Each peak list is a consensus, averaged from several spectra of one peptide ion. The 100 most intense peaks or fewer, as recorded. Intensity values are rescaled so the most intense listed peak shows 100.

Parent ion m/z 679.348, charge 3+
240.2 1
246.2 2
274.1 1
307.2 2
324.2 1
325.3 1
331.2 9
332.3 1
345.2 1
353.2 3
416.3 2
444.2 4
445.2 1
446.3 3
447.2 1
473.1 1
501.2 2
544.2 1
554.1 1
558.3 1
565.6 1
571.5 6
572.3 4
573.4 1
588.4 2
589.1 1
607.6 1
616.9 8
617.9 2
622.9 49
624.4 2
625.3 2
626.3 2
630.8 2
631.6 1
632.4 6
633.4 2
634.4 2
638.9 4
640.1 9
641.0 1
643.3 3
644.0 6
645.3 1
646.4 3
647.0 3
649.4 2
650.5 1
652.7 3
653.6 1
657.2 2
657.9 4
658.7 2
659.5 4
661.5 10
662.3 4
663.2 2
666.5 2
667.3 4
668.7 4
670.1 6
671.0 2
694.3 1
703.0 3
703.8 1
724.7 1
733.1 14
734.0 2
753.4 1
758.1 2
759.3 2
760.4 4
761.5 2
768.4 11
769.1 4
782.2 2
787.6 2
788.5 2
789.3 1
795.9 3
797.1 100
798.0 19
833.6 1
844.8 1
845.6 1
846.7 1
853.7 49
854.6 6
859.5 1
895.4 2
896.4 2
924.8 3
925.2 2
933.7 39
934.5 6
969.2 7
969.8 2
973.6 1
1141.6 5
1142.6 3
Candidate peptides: {"VAC(cam)IGAWHPANVQWTVAR": "99%"}
Modifications: carbamidomethylation on C3; Molecular formula: C92H138N28O23S; Calculated monoisotopic mass: 2035.0210 Da; Backbone bonds with an ion: 11 of 17; Stretches of unproven order: P9-V12, T15-R18
Peak labels: 446.3: y4 | 632.4: y5 +W | 760.4: y6 +Q | 1141.6: y10 | 571.5: y10(2+) | 640.1: y11(2+) +H | 733.1: y12(2+) +W | 768.4: y13(2+) +A | 797.1: y14(2+) +G | 853.7: y15(2+) +I | 933.7: y16(2+) +C(cam) | 622.9: y16(3+) | 969.2: y17(2+) +A | 331.2: b3 +VAC(cam) | 444.2: b4 +I | 501.2: b5 +G | 895.4: b8 +AWH | 638.9: b12(2+) | 703.0: b13(2+) +Q | 795.9: b14(2+) +W | 445.2: b4 isotope | 633.4: y5 isotope | 761.5: y6 isotope | 896.4: b8 isotope | 1142.6: y10 isotope

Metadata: This one is from Schizosaccharomyces pombe. The peptide ions were fragmented by CID. Low-resolution MS/MS; allow 0.5 m/z on fragment masses.